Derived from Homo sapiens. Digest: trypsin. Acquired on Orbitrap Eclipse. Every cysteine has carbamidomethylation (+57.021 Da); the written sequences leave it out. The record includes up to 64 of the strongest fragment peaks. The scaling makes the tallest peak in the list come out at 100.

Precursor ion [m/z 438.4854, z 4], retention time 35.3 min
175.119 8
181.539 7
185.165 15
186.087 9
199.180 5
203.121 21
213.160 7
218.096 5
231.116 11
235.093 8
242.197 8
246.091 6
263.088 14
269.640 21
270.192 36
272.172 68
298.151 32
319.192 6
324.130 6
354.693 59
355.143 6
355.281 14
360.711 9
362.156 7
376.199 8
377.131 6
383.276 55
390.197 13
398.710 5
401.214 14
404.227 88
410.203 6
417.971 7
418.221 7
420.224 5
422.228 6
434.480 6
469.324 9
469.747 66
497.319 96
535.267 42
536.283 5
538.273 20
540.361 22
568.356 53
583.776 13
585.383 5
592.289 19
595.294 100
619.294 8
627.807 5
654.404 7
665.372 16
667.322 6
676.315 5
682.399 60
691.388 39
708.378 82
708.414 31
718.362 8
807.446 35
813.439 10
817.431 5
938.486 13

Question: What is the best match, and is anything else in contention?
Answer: RLINANMMVLGHEPR (near certain)

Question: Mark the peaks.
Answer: 175.12 (y1), 185.17 (VL-CO internal), 186.09 (NA internal), 203.12 (MV-CO internal), 213.16 (VL internal), 218.10 (NM-CO internal), 231.12 (MV internal), 235.09 (MM-CO internal), 242.20 (a2), 246.09 (NM internal), 263.09 (MM internal), 269.64 (y4(2+)), 270.19 (b2), 272.17 (y2), 298.15 (y5(2+)), 324.13 (GHE internal), 354.69 (y6(2+)), 355.28 (a3), 362.16 (MMV internal), 377.13 (NMM internal), 383.28 (b3), 398.71 (b7-NH3(2+)), 401.21 (y3), 404.23 (y7(2+)), 469.32 (a4), 469.75 (y8(2+)), 497.32 (b4), 535.27 (y9(2+)), 538.27 (y4), 540.36 (a5), 568.36 (b5), 583.78 (y10-NH3(2+)), 592.29 (y10(2+)), 595.29 (y5), 619.29 (y11-NH3(2+)), 627.81 (y11(2+)), 654.40 (a6), 665.37 (b6-NH3), 676.32 (y12-NH3(2+)), 682.40 (b6), 708.38 (y6), 807.45 (y7), 813.44 (b7), 938.49 (y8)

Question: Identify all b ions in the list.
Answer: b2, b3, b4, b5, b6 and b7.

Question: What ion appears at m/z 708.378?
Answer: The signal at m/z 708.378 corresponds to y6, namely the last 6 residues (LGHEPR), charge 1+.

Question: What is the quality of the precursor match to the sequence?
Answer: The error is -0.3 ppm, given a calculated m/z of 438.4855.

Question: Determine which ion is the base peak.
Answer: At m/z 595.294 the ion is y5, which denotes the last 5 residues (GHEPR), charge 1+.